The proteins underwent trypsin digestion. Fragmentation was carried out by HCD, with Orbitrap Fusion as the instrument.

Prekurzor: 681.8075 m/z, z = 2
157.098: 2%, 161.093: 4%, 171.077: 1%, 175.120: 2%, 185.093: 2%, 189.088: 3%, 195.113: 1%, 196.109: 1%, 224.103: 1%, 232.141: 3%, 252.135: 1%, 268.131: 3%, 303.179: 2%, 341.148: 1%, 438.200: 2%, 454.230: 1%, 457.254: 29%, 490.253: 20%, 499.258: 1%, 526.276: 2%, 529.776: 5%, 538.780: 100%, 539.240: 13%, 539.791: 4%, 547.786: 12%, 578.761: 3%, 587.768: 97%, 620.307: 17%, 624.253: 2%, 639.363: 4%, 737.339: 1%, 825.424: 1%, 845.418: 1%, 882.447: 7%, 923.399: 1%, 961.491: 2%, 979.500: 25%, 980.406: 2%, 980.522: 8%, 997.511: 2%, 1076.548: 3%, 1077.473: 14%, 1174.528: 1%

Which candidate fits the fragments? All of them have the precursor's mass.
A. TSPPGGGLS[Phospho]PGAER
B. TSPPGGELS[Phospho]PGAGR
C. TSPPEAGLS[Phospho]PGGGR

B - TSPPGGELS[Phospho]PGAGR. Counting the matched b and y ions gives 8 for A, 12 for B and 8 for C.

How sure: firm
Annotation:
157.098: int(SP-CO)
161.093: a2
171.077: b2-H2O
175.120: y1
185.093: int(SP)
189.088: b2
195.113: int(PP)
232.141: y2
252.135: int(PPG)
268.131: b3-H2O
303.179: y3
341.148: int(PGGE)
438.200: int(PPGGE)
454.230: int(PGGEL)
457.254: y5
490.253: y11-H3PO4++
526.276: y6-H3PO4
538.780: y12-H3PO4++
539.240: y11++
578.761: y12-H2O++
587.768: y12++
624.253: y6
639.363: y7-H3PO4
737.339: y7
825.424: y9-H3PO4
882.447: y10-H3PO4
923.399: y9
979.500: y11-H3PO4
1076.548: y12-H3PO4
1077.473: y11
1174.528: y12